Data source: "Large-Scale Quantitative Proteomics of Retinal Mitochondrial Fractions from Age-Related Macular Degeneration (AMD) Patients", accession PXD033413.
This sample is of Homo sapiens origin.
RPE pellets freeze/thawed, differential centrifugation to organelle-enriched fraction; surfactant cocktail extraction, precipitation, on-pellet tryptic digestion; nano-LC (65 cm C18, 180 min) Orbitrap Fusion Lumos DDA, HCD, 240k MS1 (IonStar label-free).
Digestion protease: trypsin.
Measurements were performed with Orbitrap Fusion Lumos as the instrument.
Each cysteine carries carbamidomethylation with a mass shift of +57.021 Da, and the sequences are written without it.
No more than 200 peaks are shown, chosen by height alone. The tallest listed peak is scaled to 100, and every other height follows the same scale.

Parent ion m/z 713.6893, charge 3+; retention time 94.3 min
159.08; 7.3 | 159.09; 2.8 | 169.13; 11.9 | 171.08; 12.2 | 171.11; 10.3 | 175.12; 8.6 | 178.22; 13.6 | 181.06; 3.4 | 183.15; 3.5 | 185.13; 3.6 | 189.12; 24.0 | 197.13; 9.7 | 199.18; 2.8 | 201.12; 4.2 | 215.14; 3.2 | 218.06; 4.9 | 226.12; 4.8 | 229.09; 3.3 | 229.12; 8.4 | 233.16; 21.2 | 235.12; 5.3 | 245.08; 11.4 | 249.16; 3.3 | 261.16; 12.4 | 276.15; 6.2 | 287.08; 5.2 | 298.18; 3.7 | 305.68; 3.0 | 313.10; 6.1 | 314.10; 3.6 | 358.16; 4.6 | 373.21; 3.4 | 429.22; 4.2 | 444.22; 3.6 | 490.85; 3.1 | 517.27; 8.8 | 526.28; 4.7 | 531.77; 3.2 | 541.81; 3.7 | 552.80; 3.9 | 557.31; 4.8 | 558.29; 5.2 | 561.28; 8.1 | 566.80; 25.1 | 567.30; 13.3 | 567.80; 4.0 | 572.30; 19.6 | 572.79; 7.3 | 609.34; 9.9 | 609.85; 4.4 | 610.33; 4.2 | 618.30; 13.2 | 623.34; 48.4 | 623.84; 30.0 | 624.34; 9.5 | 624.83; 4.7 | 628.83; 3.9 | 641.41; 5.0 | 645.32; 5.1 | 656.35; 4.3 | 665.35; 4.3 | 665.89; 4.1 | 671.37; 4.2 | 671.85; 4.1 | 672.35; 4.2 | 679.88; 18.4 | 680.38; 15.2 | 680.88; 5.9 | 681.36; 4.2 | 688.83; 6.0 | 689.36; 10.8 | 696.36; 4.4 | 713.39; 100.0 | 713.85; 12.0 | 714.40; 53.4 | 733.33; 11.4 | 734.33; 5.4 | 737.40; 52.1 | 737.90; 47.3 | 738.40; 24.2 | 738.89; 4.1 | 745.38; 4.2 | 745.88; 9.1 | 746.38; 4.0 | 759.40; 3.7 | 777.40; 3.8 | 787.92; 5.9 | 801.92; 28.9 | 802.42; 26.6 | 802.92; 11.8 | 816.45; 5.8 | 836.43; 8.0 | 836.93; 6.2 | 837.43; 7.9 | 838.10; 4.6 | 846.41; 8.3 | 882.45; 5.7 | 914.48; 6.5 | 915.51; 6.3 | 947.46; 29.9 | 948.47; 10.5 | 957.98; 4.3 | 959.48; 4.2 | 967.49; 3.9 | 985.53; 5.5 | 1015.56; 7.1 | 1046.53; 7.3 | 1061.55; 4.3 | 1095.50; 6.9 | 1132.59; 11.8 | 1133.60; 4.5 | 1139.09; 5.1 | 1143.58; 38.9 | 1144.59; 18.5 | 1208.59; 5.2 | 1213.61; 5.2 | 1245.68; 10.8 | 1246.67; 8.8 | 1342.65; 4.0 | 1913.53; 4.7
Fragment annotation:
189.12,y2
276.15,y3
261.16,b2
561.28,b4
1061.55,b8
1132.59,b9
566.80,b9^2
1245.68,b10
623.34,b10^2
679.88,b11^2
737.40,b12^2
801.92,b13^2
171.11,y2-H2O
671.37,b5-H2O
672.35,b5-NH3
558.29,b9-NH3^2
233.16,a2
429.22,internal YHK
444.22,internal PQFA
557.31,internal PQFAI
567.30,b9^2 iso1
567.80,b9^2 iso2
623.84,b10^2 iso1
624.34,b10^2 iso2
680.38,b11^2 iso1
737.90,b12^2 iso1
738.40,b12^2 iso2
802.42,b13^2 iso1
802.92,b13^2 iso2
1133.60,b9 iso1
Call: LFYHKPQFAILDECTSAV (99%)
Modified residues: only the fixed ones; Formula: C99H147N23O28S; Monoisotopic mass: 2138.0507 Da; Bonds covered: 10 of 17; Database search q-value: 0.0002; Taxon: Homo sapiens; Measured neutral mass: 2138.046 Da; Specificity: one end was not made by the enzyme; Residues the ladder does not order: L1-F2, Y3-H4, K5-F8, C14-T15, A17-V18